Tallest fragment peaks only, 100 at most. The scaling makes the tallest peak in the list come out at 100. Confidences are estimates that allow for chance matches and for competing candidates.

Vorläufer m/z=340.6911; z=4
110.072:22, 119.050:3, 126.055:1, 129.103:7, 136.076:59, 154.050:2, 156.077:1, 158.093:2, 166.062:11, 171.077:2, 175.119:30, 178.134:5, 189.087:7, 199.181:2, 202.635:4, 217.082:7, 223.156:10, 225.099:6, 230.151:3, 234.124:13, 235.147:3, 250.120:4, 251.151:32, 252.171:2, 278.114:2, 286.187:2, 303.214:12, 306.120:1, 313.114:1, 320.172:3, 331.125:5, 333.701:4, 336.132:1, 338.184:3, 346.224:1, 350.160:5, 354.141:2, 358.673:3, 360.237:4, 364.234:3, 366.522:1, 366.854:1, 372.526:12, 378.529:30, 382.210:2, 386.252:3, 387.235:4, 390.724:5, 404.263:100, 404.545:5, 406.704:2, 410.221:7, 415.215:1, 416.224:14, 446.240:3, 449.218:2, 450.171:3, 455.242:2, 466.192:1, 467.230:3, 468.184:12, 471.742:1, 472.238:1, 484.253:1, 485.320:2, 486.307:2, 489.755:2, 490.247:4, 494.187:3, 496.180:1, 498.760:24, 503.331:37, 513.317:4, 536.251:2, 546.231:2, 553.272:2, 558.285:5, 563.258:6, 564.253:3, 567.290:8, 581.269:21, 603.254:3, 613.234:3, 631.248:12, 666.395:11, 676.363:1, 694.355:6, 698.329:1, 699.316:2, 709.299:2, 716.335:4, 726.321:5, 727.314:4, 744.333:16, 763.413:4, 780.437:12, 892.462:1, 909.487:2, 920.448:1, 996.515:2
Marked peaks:
175.119,y1
303.214,y2
404.263,y3
202.635,y3²⁺
503.331,y4
252.171,y4²⁺
666.395,y5
333.701,y5²⁺
780.437,y6
390.724,y6²⁺
909.487,y7
455.242,y7²⁺
996.515,y8
498.760,y8²⁺
567.290,y9²⁺
378.529,y9³⁺
416.224,y10³⁺
364.234,b3
694.355,b6
158.093,y1-NH3
286.187,y2-NH3
386.252,y3-H2O
387.235,y3-NH3
485.320,y4-H2O
486.307,y4-NH3
763.413,y6-NH3
382.210,y6-NH3²⁺
892.462,y7-NH3
446.240,y7-H2O²⁺
489.755,y8-H2O²⁺
490.247,y8-NH3²⁺
558.285,y9-H2O²⁺
346.224,b3-H2O
199.181,a2
189.087,internal-SE-CO
217.082,internal-SE
223.156,internal-LH-CO
225.099,internal-HS
230.151,internal-TK
250.120,internal-NY-CO
251.151,internal-LH
278.114,internal-NY
313.114,internal-SEN-H2O
320.172,internal-LHS-H2O
331.125,internal-SEN
336.132,internal-HSE-H2O
338.184,internal-LHS
354.141,internal-HSE
467.230,internal-LHSE
468.184,internal-HSEN
494.187,internal-SENY
110.072,H immonium
136.076,Y immonium
Best hit: LLHSENYVTKR
Confidence: near certain, 99%
Modifications: none
Theoretical neutral mass: 1358.7306 Da
Explained intensity: 73%
Cleavages seen: 10 of 10
Protein: Calcium-binding protein 39 (CAB39, Q9Y376)

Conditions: Biological source: Homo sapiens. Proteins were subjected to digestion with trypsin. Fragment ions were generated by HCD.